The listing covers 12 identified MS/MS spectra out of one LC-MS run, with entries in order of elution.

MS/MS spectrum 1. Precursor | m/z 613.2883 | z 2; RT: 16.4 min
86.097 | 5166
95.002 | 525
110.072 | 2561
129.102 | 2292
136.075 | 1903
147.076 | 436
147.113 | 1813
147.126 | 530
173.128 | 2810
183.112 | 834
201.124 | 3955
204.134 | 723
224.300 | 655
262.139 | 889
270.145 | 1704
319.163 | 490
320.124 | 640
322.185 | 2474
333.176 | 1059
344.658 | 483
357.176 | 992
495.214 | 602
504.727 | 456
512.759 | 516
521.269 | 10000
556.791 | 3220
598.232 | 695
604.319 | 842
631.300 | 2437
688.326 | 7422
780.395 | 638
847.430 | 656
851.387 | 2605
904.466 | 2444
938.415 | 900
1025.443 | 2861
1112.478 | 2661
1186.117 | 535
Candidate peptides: {"LSSSYGPNTDGK": "99%"}
Order taken from the database: P7-T9
Ion assignments:
y(1) +K	147.113
y(2) +G	204.134
y(3) +D	319.163
y(6) +PNT	631.300
y(7) +G	688.326
y(8) +Y	851.387
y(9) +S	938.415
y(10) +S	1025.443
y(11) +S	1112.478
b(2) +LS	201.124
y(1)-H2O	129.102
b(2)-H2O	183.112
b(3)-H2O	270.145
b(4)-H2O	357.176
a(2)	173.128
imm. L/I	86.097
imm. Y	136.075

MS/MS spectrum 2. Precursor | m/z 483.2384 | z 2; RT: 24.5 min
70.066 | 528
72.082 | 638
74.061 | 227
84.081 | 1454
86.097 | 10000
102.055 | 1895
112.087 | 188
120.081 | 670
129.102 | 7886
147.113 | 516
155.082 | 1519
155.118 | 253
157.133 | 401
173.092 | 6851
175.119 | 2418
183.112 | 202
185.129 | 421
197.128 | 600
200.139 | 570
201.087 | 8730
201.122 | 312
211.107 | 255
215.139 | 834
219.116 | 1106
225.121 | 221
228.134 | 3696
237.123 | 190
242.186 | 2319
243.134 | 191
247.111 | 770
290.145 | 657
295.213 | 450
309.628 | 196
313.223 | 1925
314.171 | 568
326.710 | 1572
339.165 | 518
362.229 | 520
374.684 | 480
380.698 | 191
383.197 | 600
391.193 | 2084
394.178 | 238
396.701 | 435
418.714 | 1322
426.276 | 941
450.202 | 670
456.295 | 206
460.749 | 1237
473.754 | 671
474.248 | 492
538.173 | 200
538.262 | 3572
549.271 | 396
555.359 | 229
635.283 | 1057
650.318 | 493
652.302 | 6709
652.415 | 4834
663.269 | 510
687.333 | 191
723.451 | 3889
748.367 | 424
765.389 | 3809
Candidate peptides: {"AEINFTDR": "99%"}
Order taken from the database: A1-E2
Ion assignments:
y(1) +R	175.119
y(2) +D	290.145
y(3) +T	391.193
y(4) +F	538.262
y(5) +N	652.302
y(6) +I	765.389
y(6)++	383.197
b(2) +AE	201.087
b(3) +I	314.171
y(5)-NH3	635.283
y(6)-NH3	748.367
y(6)-NH3++	374.684
a(2)	173.092
internal-IN-CO	200.139
internal-EI-CO	215.139
internal-EI-H2O	225.121
internal-IN	228.134
internal-EI	243.134
imm. T	74.061
imm. L/I	86.097
imm. E	102.055
imm. R-NH3	112.087
imm. F	120.081

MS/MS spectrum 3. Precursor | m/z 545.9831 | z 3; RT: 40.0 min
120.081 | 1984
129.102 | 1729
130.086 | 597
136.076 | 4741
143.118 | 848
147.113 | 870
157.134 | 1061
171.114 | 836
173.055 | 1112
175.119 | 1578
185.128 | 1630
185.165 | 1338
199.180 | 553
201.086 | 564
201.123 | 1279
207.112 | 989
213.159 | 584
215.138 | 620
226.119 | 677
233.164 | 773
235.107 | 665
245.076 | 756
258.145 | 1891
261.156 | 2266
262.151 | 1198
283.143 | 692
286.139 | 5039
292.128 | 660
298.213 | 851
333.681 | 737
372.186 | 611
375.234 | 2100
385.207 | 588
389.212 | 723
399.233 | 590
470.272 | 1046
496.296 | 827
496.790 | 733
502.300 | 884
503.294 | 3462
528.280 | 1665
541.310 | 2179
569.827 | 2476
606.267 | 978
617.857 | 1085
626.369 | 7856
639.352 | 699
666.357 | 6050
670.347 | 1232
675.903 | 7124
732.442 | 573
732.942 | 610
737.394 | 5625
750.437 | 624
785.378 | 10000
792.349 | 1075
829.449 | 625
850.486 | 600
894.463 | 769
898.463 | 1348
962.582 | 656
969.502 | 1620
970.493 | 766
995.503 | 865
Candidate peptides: {"DGLVLFRPVHLQNK": "99%"}
Order taken from the database: D1-G2, R7-V9
Ion assignments:
y(1) +K	147.113
y(2) +N	261.156
y(3) +Q	389.212
y(4) +L	502.300
y(5) +H	639.352
y(8)++ +RPV	496.296
y(9)++ +F	569.827
y(10)++ +L	626.369
y(11)++ +V	675.903
y(12)++ +L	732.442
b(2) +DG	173.055
b(3) +L	286.139
b(4) +V	385.207
y(1)-H2O	129.102
y(1)-NH3	130.086
y(3)-NH3	372.186
y(10)-NH3++	617.857
a(3)	258.145
imm. F	120.081
y(12)++ iso1	732.942
Likely also present: RIEAAEDIAYQLSR (3+, m/z 545.62): y(1) 175.119, y(2) 262.151, y(3) 375.234, b(3) 399.233, b(4) 470.272, y(4) 503.294, b(5) 541.310, y(5) 666.357, b(6) 670.347, y(6) 737.394, b(7) 785.378, b(8) 898.463, b(9) 969.502

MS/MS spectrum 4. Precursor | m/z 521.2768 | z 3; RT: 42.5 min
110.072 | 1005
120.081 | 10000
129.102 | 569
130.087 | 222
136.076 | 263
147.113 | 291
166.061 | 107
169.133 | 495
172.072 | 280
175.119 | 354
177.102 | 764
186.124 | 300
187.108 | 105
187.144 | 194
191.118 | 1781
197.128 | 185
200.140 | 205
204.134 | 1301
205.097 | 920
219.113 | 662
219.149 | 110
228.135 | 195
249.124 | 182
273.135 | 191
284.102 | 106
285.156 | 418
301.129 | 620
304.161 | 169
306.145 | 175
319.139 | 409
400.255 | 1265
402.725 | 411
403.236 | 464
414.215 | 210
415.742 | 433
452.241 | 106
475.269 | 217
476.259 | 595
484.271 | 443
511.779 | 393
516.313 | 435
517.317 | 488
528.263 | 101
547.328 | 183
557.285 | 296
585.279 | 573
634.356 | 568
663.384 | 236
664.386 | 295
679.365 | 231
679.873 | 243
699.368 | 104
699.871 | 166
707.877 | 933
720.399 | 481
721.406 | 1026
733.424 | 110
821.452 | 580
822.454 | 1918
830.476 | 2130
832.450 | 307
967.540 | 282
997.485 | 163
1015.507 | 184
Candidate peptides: {"FGNLYHPVSFPVGK": "99%"}
Order taken from the database: L4-Y5, P11-V12
Ion assignments:
y(1) +K	147.113
y(2) +G	204.134
y(4) +PV	400.255
y(5) +F	547.328
y(6) +S	634.356
y(7) +V	733.424
y(8) +P	830.476
y(8)++	415.742
y(9) +H	967.540
y(9)++	484.271
y(12)++ +NLY	679.365
y(13)++ +G	707.877
b(2) +FG	205.097
b(3) +N	319.139
b(9)	1015.507
y(1)-H2O	129.102
y(1)-NH3	130.087
y(2)-H2O	186.124
y(2)-NH3	187.108
y(9)-H2O++	475.269
y(10)-NH3++	557.285
y(13)-NH3++	699.368
b(3)-H2O	301.129
b(4)-H2O	414.215
b(9)-H2O	997.485
a(2)	177.102
internal-PV-CO	169.133
internal-GN	172.072
internal-PV	197.128
internal-NL-CO	200.140
internal-NL	228.135
internal-GNL	285.156
imm. H	110.072
imm. F	120.081
imm. Y	136.076
y(13)-NH3++ iso1	699.871
Likely also present: AFTGFIVER (2+, m/z 520.28): y(1) 175.119, b(2) 219.113, y(2) 304.161, y(4) 516.313, y(5) 663.384, y(6) 720.399, y(7) 821.452

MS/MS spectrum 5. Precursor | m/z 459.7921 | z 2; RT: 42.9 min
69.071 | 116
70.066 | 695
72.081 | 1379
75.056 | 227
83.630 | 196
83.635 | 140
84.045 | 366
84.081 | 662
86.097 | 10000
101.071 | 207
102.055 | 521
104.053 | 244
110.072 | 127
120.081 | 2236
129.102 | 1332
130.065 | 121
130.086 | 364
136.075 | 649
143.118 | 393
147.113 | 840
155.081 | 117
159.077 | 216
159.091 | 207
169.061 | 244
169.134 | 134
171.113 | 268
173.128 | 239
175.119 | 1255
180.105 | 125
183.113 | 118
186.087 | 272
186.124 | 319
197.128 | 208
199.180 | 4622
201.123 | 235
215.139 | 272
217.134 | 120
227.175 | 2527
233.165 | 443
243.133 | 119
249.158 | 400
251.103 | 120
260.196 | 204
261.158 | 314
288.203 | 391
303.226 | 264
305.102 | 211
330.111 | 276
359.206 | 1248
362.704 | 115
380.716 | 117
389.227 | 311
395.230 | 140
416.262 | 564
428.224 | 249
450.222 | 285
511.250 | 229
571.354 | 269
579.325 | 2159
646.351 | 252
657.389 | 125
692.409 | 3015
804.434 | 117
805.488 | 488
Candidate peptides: {"LLIYQLR": "95%"}
Order taken from the database: none
Ion assignments:
y(1) +R	175.119
y(2) +L	288.203
y(3) +Q	416.262
y(4) +Y	579.325
y(5) +I	692.409
y(6) +L	805.488
b(2) +LL	227.175
a(2)	199.180
imm. Q-NH3	84.045
imm. L/I	86.097
imm. Q	101.071
imm. Y	136.075

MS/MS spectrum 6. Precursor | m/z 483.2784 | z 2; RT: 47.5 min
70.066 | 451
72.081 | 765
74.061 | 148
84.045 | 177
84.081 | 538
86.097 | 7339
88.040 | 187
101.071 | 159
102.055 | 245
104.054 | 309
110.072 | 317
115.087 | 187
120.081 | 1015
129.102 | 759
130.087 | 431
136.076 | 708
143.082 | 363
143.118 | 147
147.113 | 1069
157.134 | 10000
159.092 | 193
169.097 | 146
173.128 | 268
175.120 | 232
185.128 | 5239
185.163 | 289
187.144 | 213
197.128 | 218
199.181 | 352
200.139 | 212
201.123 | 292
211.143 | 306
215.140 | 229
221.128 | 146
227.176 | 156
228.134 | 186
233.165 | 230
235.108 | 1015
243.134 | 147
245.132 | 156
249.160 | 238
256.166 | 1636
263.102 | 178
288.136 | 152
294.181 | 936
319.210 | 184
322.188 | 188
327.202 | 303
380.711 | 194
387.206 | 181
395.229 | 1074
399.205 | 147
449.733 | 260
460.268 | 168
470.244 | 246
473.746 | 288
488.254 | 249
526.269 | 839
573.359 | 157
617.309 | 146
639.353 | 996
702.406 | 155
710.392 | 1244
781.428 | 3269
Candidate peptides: {"ALAALMTFK": "99%"}
Order taken from the database: A1-L2
Ion assignments:
y(1) +K	147.113
y(2) +F	294.181
y(3) +T	395.229
y(4) +M	526.269
y(5) +L	639.353
y(6) +A	710.392
y(7) +A	781.428
b(2) +AL	185.128
b(3) +A	256.166
b(4) +A	327.202
y(1)-H2O	129.102
y(1)-NH3	130.087
a(2)	157.134
internal-AA-CO	115.087
internal-AA	143.082
internal-LM	245.132
internal-AALM	387.206
imm. T	74.061
imm. K-NH3	84.081
imm. L/I	86.097
imm. M	104.054
imm. F	120.081

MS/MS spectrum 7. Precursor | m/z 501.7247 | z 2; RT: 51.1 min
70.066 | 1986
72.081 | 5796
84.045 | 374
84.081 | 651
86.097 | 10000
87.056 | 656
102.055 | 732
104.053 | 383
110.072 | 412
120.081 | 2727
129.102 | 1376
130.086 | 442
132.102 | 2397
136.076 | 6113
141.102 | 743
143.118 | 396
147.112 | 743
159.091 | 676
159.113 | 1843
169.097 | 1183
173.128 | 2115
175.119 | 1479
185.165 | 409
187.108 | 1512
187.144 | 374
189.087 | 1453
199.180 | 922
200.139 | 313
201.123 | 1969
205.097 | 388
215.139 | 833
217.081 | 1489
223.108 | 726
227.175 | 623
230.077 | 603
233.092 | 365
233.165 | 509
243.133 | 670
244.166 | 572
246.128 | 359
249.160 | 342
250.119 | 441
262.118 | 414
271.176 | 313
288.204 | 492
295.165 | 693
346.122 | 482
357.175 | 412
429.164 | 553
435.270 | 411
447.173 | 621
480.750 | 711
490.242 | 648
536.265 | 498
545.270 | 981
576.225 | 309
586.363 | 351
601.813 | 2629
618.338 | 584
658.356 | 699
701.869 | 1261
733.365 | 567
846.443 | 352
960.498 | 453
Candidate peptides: {"SEETFNYI": "95%"}
Order taken from the database: S1-E2, F5-N6
Ion assignments:
y(1) +I	132.102
y(2) +Y	295.165
b(2) +SE	217.081
b(3) +E	346.122
b(4) +T	447.173
b(4)-H2O	429.164
b(5)-H2O	576.225
a(2)	189.087
imm. E-H2O	84.045
imm. L/I	86.097
imm. N	87.056
imm. E	102.055
imm. F	120.081
imm. Y	136.076
Likely also present: VSILENLDKWER (3+, m/z 501.27): y(1) 175.119, b(2) 187.108, y(3) 490.242, y(4) 618.338, y(5) 733.365, y(6) 846.443

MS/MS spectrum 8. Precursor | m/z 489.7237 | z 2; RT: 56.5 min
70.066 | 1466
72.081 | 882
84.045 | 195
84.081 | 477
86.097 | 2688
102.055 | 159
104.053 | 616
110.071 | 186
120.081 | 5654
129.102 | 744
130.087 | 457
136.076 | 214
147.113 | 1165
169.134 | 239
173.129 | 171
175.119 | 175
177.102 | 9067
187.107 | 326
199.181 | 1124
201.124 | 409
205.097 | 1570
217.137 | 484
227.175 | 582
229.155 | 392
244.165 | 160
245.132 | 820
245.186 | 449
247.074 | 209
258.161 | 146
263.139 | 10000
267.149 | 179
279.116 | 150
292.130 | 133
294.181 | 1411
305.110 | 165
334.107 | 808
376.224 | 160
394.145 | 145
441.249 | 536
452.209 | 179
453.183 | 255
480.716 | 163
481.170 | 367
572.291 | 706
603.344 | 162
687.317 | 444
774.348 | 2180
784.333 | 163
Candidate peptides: {"GFSDMFFK": "99%"}
Order taken from the database: G1-F2
Ion assignments:
y(1) +K	147.113
y(2) +F	294.181
y(3) +F	441.249
y(4) +M	572.291
y(5) +D	687.317
y(6) +S	774.348
b(2) +GF	205.097
b(3) +S	292.130
y(1)-H2O	129.102
y(1)-NH3	130.087
y(7)-H2O++	452.209
a(2)	177.102
parent-H2O++	480.716
internal-DM	247.074
internal-MF	279.116
internal-SDM	334.107
internal-DMF	394.145
imm. K-NH3	84.081
imm. M	104.053
imm. F	120.081

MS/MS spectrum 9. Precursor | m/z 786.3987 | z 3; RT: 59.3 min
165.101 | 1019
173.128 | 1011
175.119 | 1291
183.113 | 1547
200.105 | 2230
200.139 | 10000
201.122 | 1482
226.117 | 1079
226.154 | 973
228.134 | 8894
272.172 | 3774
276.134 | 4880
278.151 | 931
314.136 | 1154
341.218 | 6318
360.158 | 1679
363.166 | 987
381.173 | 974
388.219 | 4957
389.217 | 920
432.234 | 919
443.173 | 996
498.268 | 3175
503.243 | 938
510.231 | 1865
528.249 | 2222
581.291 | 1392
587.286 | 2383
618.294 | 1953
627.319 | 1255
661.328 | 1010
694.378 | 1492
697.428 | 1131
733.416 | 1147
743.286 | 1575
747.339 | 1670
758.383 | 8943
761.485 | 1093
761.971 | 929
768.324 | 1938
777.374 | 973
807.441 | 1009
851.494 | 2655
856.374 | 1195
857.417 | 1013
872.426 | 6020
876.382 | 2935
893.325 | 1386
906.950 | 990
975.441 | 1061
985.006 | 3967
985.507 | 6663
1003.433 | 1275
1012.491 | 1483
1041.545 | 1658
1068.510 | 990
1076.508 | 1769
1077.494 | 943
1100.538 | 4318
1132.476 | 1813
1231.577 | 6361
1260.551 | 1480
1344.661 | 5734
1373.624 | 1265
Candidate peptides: {"QAPTFVSKPEPVTVEEGEWAR": "90%"}
Order taken from the database: Q1-A2, P3-F5, S7-V12, G17-E18, W19-A20
Ion assignments:
y(1) +R	175.119
y(3) +WA	432.234
y(5) +GE	618.294
y(6) +E	747.339
y(7) +E	876.382
y(8) +V	975.441
y(9) +T	1076.508
y(15)++	857.417
y(16)++ +V	906.950
b(2) +QA	200.105
b(4)-NH3	381.173
b(5)-NH3	528.249
b(6)-NH3	627.319

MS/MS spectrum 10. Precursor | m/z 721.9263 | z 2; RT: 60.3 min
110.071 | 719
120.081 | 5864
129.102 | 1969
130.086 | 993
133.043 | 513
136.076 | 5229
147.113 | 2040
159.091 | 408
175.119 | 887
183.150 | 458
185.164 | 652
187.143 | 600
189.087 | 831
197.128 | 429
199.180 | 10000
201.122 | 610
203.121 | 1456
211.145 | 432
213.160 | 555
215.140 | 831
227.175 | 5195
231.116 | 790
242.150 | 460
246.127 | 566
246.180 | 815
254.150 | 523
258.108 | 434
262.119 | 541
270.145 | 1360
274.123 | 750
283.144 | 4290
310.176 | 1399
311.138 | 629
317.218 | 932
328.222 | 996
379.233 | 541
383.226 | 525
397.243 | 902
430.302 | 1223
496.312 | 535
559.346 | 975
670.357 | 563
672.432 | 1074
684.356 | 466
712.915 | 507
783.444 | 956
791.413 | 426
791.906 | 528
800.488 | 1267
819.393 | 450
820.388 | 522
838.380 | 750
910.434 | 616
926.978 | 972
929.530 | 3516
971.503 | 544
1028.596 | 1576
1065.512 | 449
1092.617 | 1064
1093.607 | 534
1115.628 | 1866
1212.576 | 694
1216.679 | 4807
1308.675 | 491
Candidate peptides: {"LITSVEQLELAVK": "99%"}
Order taken from the database: none
Ion assignments:
y(1) +K	147.113
y(2) +V	246.180
y(3) +A	317.218
y(4) +L	430.302
y(5) +E	559.346
y(6) +L	672.432
y(7) +Q	800.488
y(8) +E	929.530
y(9) +V	1028.596
y(10) +S	1115.628
y(11) +T	1216.679
b(2) +LI	227.175
b(3) +T	328.222
y(1)-H2O	129.102
y(1)-NH3	130.086
b(4)-H2O	397.243
b(5)-H2O	496.312
a(2)	199.180
parent-H2O++	712.915
internal-IT-CO	187.143
internal-TS	189.087
internal-IT-H2O	197.128
internal-IT	215.140
internal-QL	242.150
internal-EQ	258.108

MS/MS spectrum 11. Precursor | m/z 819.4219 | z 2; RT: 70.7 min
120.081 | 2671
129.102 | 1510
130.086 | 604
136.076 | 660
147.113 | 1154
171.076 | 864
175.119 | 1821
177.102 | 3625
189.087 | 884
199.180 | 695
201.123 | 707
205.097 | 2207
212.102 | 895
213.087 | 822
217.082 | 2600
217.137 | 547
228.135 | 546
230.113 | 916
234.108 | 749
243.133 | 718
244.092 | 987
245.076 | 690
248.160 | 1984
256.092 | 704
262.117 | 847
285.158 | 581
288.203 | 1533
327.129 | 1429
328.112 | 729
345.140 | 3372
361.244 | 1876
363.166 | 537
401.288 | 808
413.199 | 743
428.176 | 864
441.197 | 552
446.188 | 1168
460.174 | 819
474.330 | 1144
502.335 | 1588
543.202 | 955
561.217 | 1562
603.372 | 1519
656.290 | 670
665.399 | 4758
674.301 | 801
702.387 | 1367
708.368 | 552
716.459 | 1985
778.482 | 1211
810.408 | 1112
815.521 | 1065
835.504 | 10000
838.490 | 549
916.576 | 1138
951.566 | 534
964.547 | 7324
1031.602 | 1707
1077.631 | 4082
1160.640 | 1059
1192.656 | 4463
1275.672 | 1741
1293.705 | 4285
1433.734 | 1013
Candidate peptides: {"TDQTDLEGIYTILR": "99%"}
Order taken from the database: T1-D2
Ion assignments:
y(1) +R	175.119
y(2) +L	288.203
y(3) +I	401.288
y(4) +T	502.335
y(5) +Y	665.399
y(6) +I	778.482
y(7) +G	835.504
y(8) +E	964.547
y(9) +L	1077.631
y(10) +D	1192.656
y(11) +T	1293.705
b(2) +TD	217.082
b(3) +Q	345.140
b(4) +T	446.188
b(5) +D	561.217
b(6) +L	674.301
y(12)-H2O++	702.387
b(3)-H2O	327.129
b(3)-NH3	328.112
b(4)-H2O	428.176
b(5)-H2O	543.202
b(6)-H2O	656.290
a(2)	189.087
internal-QT-H2O	212.102
internal-QT	230.113
internal-LE	243.133
internal-DQ	244.092
imm. Y	136.076

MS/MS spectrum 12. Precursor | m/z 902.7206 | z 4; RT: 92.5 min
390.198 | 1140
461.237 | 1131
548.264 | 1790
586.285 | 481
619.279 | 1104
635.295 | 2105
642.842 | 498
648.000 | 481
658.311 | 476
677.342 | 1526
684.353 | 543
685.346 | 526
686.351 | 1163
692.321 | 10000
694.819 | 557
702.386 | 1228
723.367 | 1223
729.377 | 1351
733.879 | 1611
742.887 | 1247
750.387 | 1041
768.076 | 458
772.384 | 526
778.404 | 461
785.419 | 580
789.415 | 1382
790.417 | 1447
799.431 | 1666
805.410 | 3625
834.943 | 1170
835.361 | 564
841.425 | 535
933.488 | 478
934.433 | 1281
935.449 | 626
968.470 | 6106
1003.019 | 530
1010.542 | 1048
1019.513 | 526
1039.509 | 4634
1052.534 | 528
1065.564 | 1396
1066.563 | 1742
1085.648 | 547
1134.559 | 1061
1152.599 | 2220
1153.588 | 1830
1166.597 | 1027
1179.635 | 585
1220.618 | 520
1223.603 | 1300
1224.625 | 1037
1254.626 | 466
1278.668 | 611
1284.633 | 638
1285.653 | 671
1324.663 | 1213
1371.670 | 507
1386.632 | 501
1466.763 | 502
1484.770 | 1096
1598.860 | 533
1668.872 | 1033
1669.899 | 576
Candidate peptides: {"VSGGLADLLSHYASLLASQGELTTAIAYLGSSANEK": "90%"}
Order taken from the database: V1-L5, A6-A13, S18-T23, N34-K36
Ion assignments:
y(3) +NEK	390.198
y(4) +A	461.237
y(5) +S	548.264
y(6) +S	635.295
y(7) +G	692.321
y(8) +L	805.410
y(9) +Y	968.470
y(10) +A	1039.509
y(11) +I	1152.599
y(12) +A	1223.603
y(13) +T	1324.663
y(31)+++	1065.564
b(13)	1284.633
b(13)++	642.842
b(14) +S	1371.670
b(14)++	686.351
b(15) +L	1484.770
b(15)++	742.887
b(16)++ +L	799.431
b(17) +A	1668.872
b(17)++	834.943
y(11)-H2O	1134.559
y(23)-H2O++	1153.588
b(14)-H2O++	677.342
b(15)-H2O	1466.763
b(15)-H2O++	733.879
b(16)-H2O++	790.417
b(19)-H2O++	933.488

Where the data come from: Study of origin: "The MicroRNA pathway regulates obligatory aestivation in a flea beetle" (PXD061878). Biological source: Psylliodes chrysocephalus. Recorded for this sample: material: whole body, adult females (pool of 4). Proteins were cut into peptides with trypsin. Instrument and fragmentation method: Q Exactive, HCD.